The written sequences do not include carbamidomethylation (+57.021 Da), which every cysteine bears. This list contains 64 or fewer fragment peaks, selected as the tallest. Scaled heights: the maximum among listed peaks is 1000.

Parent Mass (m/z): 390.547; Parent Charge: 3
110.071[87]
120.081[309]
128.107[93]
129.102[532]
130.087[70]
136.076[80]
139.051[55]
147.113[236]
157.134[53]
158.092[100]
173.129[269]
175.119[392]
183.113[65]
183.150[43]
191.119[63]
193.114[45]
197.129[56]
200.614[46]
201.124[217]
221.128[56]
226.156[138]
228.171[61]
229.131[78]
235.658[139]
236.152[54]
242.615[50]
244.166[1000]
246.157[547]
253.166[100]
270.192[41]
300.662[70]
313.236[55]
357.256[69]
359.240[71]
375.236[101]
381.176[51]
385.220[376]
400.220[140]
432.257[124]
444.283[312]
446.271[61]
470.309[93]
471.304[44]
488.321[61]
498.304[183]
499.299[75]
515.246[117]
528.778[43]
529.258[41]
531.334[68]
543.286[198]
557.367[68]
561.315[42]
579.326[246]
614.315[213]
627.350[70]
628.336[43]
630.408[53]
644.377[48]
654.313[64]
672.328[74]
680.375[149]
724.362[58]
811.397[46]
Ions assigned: y(1) +R (175.119) | y(3) +AL (359.240) | y(4) +S (446.271) | y(10)++ (528.778) | b(7) (724.362) | b(8) +S (811.397) | y(1)-NH3 (158.092) | y(2)-H2O (270.192)
Possible sequences:
1. LQGEAPQSALR [90%]
Mods: none
Elemental formula: C49H84N16O17
Intensity explained: 9%
Bonds covered: 4 of 10
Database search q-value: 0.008
Taxon: Homo sapiens
Neutral mass: 1168.619 Da

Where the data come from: The specimen is from Homo sapiens. The sample: material: integrin adhesion complexes from keratinocytes; time: 72 h culture; extract: DTBP-crosslinked integrin adhesion complex isolation, in-gel trypsin digestion. Digestion protease: trypsin. Instrument of acquisition: Q Exactive HF.